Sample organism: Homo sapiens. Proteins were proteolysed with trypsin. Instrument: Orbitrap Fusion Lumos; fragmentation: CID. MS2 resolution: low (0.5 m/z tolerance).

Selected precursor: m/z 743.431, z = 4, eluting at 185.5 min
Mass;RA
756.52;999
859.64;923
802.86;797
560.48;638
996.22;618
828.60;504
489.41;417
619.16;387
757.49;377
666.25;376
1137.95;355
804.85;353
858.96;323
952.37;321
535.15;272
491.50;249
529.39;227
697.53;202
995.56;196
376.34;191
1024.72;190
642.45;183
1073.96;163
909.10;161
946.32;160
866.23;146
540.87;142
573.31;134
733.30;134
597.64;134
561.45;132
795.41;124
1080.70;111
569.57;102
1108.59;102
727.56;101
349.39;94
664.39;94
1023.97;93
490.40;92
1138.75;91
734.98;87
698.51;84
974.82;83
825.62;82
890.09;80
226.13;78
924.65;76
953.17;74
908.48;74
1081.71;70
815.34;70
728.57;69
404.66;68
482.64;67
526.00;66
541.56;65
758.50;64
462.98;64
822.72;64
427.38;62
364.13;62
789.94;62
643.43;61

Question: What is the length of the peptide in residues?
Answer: 23 amino acid residues.

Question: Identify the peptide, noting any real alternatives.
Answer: {"(+229.16)-ALDINPQSSVLLC(+57.02)HIGVVQHALK(+229.16)": "99%"}

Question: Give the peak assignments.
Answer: 349.39 = y4^2, 376.34 = y1, 427.38 = b6^2, 462.98 = y6^2, 489.41 = y2, 490.40 = y2+i, 491.50 = b7^2, 529.39 = b3, 540.87 = y8^2, 560.48 = y3, 561.45 = y3+i, 573.31 = y13^3, 597.64 = y9^2, 642.45 = b4, 643.43 = b4+i, 664.39 = y16^3, 666.25 = y10^2, 697.53 = y4, 698.51 = y4+i, 756.52 = b5, 757.49 = b5+i, 802.86 = y12^2, 804.85 = b20^3, 825.62 = y5, 828.60 = b21^3, 858.96 = y13^2, 908.48 = y14^2, 924.65 = y6, 946.32 = b15^2, 952.37 = y15^2, 974.82 = b16^2, 995.56 = y16^2, 1073.96 = b18^2, 1080.70 = y8, 1081.71 = y8+i, 1108.59 = y18^2, 1137.95 = b19^2

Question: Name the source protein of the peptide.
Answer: Cell division cycle protein 27 homolog (CDC27, P30260), residues 661 to 683.

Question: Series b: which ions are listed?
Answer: b3, b4, b5, b6, b7, b15, b16, b18, b19, b20 and b21.

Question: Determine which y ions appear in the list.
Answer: y1, y2, y3, y4, y5, y6, y8, y9, y10, y12, y13, y14, y15, y16 and y18.